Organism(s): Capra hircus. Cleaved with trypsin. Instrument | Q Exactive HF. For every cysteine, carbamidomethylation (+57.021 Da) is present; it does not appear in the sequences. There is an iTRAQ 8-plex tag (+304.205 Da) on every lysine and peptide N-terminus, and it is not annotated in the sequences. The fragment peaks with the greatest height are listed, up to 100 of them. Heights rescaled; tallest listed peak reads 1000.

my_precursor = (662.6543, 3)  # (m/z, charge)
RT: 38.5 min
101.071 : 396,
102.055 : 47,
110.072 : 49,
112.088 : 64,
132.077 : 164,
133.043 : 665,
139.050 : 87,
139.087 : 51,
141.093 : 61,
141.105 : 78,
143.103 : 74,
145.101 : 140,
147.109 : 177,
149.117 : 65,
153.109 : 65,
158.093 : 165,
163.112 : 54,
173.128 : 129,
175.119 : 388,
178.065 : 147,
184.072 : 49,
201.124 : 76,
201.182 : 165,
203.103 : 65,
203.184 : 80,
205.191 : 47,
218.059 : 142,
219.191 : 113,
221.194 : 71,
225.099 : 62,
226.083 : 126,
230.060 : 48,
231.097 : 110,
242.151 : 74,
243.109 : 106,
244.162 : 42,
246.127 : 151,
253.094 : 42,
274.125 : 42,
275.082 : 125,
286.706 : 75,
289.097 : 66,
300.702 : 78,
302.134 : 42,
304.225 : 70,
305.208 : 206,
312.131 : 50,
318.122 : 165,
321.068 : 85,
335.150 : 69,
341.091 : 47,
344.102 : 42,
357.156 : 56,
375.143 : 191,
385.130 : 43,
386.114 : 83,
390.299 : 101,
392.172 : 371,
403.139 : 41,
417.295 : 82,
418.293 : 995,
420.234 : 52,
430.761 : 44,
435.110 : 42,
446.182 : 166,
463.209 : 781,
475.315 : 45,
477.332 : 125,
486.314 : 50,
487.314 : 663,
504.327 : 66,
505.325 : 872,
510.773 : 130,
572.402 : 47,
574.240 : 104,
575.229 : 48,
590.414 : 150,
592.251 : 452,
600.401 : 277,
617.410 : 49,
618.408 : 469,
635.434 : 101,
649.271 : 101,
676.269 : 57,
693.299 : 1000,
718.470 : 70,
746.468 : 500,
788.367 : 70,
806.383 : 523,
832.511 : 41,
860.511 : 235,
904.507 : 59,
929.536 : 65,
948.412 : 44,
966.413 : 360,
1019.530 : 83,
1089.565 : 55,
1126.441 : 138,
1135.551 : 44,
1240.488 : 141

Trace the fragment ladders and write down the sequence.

The precursor appears at m/z 662.6543 with charge 3+; its neutral mass is 1984.941 Da.

Beginning at water plus a proton (19.018), read the y ions from the C-terminus:
y1 175.119: +156.101 = R
y2 335.150: +160.031 = C(+57.02)
y3 392.172: +57.022 = G
y4 463.209: +71.037 = A
y5 592.251: +129.042 = E
y6 693.299: +101.048 = T
y7 806.383: +113.084 = L/I
y8 966.413: +160.030 = C(+57.02)
y9 1126.441: +160.028 = C(+57.02)
y10 1240.488: +114.047 = N
Spacing between the final y ion and MH+: 745.46 = a gap that this step does not resolve

b ions read from the N-terminal end; the starting point is a proton (1.007):
b1 418.293: +417.286 = L/I with the terminal +304.21
b2 505.325: +87.032 = S
b3 618.408: +113.083 = L/I
b4 746.468: +128.060 = Q
b5 860.511: +114.043 = N

Matched to LSLQNCCLTEAGCR, 1984.944 Da calc. Caveat: nothing in these steps tells L from I.

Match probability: 0.99
Fragment matches:
ion	m/z
y1	175.119
y2	335.150
y3	392.172
y4	463.209
y5	592.251
y6	693.299
y7	806.383
y8	966.413
y9	1126.441
y10	1240.488
b1	418.293
b2	505.325
b3	618.408
b4	746.468
b5	860.511
y1-NH3	158.093
y2-NH3	318.122
y3-NH3	375.143
y4-NH3	446.182
y5-H2O	574.240
y5-NH3	575.229
y6-NH3	676.269
y7-H2O	788.367
y8-H2O	948.412
b2-H2O	487.314
b3-H2O	600.401
a1	390.299
a2	477.332
a3	590.414
internal SL-CO	173.128
internal SL	201.124
internal TE-CO	203.103
internal GC	218.059
internal TE	231.097
internal LQ	242.151
internal QN	243.109
internal NC	275.082
internal AGC	289.097
internal TEA	302.134
internal CC	321.068
internal QNC	403.139
internal NCC	435.110
imm. Q	101.071
imm. E	102.055
imm. R-NH3	112.088
imm. C(cam)	133.043